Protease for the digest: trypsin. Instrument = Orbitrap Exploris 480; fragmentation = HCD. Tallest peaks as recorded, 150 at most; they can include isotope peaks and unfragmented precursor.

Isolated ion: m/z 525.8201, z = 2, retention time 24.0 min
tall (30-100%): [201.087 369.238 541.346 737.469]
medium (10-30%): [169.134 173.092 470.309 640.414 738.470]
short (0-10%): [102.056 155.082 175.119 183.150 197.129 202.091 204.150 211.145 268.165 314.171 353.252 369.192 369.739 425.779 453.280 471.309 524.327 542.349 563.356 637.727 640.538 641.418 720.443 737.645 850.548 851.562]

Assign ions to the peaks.
- y1 +R, 175.119
- y4 +PVV, 470.309
- y5 +A, 541.346
- y6 +V, 640.414
- y7 +P, 737.469
- y7++, 369.238
- y8 +L, 850.548
- y8++, 425.779
- b2 +AE, 201.087
- b3 +L, 314.171
- y4-NH3, 453.280
- y7-NH3, 720.443
- a2, 173.092
- internal PV-CO, 169.134
- internal LP-CO, 183.150
- internal PV, 197.129
- internal LP, 211.145
- internal PVA, 268.165
- internal PVAPVV, 563.356
- imm(E), 102.056
- b2 M+1, 202.091
- y7++ M+1, 369.739
- y4 M+1, 471.309
- y5 M+1, 542.349
- y6 M+1, 641.418
- y7 M+1, 738.470

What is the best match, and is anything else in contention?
{"AELPVAPVVR": "99%"}

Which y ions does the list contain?
y1, y4, y5, y6, y7 and y8.